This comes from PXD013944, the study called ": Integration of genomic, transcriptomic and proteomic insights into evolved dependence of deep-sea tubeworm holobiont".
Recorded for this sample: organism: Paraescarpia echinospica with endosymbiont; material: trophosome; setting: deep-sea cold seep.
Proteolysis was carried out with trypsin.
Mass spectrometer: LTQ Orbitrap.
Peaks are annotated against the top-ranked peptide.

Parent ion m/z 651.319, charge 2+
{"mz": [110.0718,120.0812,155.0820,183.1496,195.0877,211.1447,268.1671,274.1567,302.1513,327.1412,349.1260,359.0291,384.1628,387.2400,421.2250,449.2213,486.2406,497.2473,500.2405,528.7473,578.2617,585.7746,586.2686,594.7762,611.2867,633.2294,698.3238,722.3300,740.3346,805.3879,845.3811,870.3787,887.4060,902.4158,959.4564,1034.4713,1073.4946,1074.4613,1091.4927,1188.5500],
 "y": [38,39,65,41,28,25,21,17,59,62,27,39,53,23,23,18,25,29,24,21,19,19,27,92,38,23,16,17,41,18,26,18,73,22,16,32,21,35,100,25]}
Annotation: 327.1412 y3 +HGN; 384.1628 y4 +G; 497.2473 y5 +L; 611.2867 y6 +N; 740.3346 y7 +E; 887.4060 y8 +F; 1034.4713 y9 +F; 1091.4927 y10 +G; 1188.5500 y11 +P; 594.7762 y11(2+); 211.1447 b2 +LP; 268.1671 b3 +G; 805.3879 b7; 722.3300 y7-H2O; 870.3787 y8-NH3; 1074.4613 y10-NH3; 585.7746 y11-H2O(2+); 586.2686 y11-NH3(2+); 183.1496 a2; 155.0820 internal PG; 195.0877 internal GH; 302.1513 internal PGF; 449.2213 internal PGFF; 578.2617 internal PGFFE; 110.0718 imm. H; 120.0812 imm. F
Peptide: LPGFFENLGHGN
Reliability: 99%
Modifications: none
Theoretical neutral mass: 1300.6200 Da
Measured neutral mass: 1300.623 Da